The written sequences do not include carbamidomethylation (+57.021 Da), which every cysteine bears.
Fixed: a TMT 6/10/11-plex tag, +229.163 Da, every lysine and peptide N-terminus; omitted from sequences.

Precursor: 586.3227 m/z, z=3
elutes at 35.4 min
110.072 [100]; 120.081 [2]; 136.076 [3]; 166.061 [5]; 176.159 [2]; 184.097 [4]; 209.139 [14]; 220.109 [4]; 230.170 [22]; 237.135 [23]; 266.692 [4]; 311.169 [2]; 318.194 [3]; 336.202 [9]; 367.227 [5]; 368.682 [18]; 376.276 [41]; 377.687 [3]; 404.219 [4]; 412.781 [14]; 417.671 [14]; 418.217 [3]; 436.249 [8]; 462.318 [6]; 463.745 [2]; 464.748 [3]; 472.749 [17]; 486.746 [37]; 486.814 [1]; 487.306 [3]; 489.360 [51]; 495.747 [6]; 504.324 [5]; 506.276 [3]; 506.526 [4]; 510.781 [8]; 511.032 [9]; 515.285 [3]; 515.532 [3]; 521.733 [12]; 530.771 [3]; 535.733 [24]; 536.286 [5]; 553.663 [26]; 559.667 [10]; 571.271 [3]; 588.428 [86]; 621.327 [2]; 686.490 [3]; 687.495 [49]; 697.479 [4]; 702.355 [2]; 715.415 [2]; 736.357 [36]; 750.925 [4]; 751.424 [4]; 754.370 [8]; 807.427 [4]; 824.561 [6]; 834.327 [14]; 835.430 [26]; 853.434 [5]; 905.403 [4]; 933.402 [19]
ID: HS(ph)GQDVHVVLK
Confidence in the match: firm
Error: +1.4 ppm | Intensity explained: 80% | Cleavages seen: 7 of 10 | Taxon: Mus musculus | Order not fixed by the main ion series: S2-D5
Peak annotations: {"y1": 376.276, "y2": 489.360, "y3": 588.428, "y4": 687.495, "y5": 824.561, "y5^2+": 412.781, "y6^2+": 462.318, "b1": 367.227, "b5": 834.327, "b5^2+": 417.671, "b6": 933.402, "b7^2+": 535.733, "b2-98": 436.249, "b4-98": 621.327, "b4-98^2+": 311.169, "b5-98": 736.357, "b5-98^2+": 368.682, "b6-98": 835.430, "b6-98^2+": 418.217, "b7-98^2+": 486.746, "a6": 905.403, "prec-98^3+": 553.663, "int(VH-28)": 209.139, "int(VH)": 237.135, "int(VHV)": 336.202, "immonium H": 110.072, "intact tag": 230.170}

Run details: Source species: Mus musculus. Conditions of this sample: material: liver; extract: phosphopeptides (IMAC enrichment). Proteolytic enzyme: trypsin. Instrument = Q Exactive Plus; fragmentation = HCD.